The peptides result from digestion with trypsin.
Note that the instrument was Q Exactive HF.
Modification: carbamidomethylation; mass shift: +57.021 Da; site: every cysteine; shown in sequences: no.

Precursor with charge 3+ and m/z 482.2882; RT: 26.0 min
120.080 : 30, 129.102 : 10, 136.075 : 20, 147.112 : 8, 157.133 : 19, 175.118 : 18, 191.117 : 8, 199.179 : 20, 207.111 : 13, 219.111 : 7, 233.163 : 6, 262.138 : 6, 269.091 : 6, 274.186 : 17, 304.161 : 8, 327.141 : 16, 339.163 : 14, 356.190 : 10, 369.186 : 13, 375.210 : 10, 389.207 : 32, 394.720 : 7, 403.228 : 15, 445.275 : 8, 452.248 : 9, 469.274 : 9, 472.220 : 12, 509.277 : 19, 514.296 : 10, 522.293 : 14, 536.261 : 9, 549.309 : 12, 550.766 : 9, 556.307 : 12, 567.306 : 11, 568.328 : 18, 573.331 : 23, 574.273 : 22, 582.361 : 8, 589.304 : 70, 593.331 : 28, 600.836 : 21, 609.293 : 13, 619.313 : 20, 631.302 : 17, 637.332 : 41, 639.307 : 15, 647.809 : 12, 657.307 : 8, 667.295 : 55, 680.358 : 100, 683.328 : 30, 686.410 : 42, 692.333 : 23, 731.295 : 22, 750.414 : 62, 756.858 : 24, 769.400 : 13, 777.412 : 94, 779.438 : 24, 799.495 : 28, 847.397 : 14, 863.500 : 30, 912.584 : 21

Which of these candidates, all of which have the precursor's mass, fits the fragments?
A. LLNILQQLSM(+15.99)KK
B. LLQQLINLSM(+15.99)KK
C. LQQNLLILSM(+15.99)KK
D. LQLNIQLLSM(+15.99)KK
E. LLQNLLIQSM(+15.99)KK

Answer: E

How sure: very high
Fragment assignments: 147.112: y1; 509.277: y4; 637.332: y5; 750.414: y6; 863.500: y7; 469.274: b4; 582.361: b5; 129.102: y1-H2O; 445.275: y4-CH4SO; 573.331: y5-CH4SO; 619.313: y5-H2O; 912.584: y8-CH4SO; 600.836: y10-H2O++; 452.248: b4-NH3; 199.179: a2